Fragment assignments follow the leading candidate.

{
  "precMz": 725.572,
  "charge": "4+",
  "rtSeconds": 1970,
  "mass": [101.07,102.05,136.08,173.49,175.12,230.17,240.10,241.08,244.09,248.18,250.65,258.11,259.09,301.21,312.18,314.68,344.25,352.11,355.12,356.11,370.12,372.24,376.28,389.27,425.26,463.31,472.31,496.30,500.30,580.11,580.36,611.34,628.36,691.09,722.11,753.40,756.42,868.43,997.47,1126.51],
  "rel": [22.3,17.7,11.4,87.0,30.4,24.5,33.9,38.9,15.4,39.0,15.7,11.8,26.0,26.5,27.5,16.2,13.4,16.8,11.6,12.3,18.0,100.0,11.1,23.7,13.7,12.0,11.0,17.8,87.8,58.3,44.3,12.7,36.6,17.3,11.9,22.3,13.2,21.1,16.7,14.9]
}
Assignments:
b(2): 372.24
b(3): 500.30
int EE-H2O: 241.08
b(4): 628.36
int QE-H2O: 240.10
y(1): 175.12
y(2): 312.18
b(1): 301.21
int EE: 259.09
intact tag: 230.17
imm(Q): 101.07
y(6): 753.40
y(7): 868.43
y(4): 496.30
imm(E): 102.05
y(8): 997.47
int DQ: 244.09
y(9): 1126.51
y(3): 425.26
a(2): 344.25
b(5): 756.42
b(4)-NH3: 611.34
int QE: 258.11
a(3): 472.31
Call: [TMT6plex]-AAQQQEDQEEEEEEEDEQALHR (confident)
Chemical formula: C113[13C]4H180N33[15N]O52
Share of listed intensity explained: 62%
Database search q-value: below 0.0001
Protein: Immunoglobulin binding protein 1 (IGBP1, A0A4X1VXZ5)
Position in protein: 296-317
Protein's organism: Sus scrofa
Measured neutral mass: 2898.259 Da
Order taken from the database: E6-E13, E17-Q18

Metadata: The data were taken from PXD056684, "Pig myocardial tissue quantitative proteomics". Sample from Sus scrofa domesticus. The digest was prepared with trypsin. Run on Orbitrap Fusion, fragmented with HCD.